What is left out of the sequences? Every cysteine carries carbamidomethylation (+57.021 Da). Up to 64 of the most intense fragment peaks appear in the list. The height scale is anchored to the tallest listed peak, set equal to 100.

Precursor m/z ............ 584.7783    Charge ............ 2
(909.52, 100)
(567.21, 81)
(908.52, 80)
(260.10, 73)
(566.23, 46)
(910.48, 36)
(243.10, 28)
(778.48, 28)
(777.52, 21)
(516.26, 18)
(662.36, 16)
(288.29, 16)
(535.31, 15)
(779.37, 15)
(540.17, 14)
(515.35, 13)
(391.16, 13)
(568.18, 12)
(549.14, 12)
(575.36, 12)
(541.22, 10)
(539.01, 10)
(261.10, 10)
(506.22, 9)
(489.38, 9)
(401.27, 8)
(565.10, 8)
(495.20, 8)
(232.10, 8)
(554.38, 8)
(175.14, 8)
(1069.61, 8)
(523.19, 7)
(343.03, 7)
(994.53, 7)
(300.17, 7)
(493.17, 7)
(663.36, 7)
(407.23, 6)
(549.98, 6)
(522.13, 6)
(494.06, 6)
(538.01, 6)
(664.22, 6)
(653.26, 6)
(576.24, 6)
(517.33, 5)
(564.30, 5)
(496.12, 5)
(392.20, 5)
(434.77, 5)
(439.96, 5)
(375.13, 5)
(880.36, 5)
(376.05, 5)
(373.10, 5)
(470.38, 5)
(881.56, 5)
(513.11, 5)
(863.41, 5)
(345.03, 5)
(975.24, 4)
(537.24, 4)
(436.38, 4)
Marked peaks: 175.14: y1, 288.29: y2, 401.27: y3, 516.26: y4, 778.48: y6, 909.52: y7, 1069.61: y8, 535.31: y8++, 260.10: b2, 391.16: b3, 506.22: b4, 653.26: b5, 994.53: b8, 243.10: b2-NH3, 373.10: b3-H2O, 863.41: b7-H2O, 232.10: a2, 517.33: y4 isotope, 779.37: y6 isotope, 910.48: y7 isotope
Likeliest peptide: VCMDFN(deam)IIR (0.98)
Intensity explained: 44% | Bond coverage: 8 of 8 | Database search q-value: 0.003 | Species: Homo sapiens | Precursor neutral mass: 1167.542 Da

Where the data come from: Biological source: Homo sapiens. The sample: strain: HEK293T; material: cells; extract: anti-Flag affinity purification eluate, in-gel tryptic digest. The protein sample was treated with trypsin for digestion. For these measurements the instrument was Orbitrap Fusion Lumos and fragmentation was done by CID. Fragment m/z values are accurate only to about 0.5.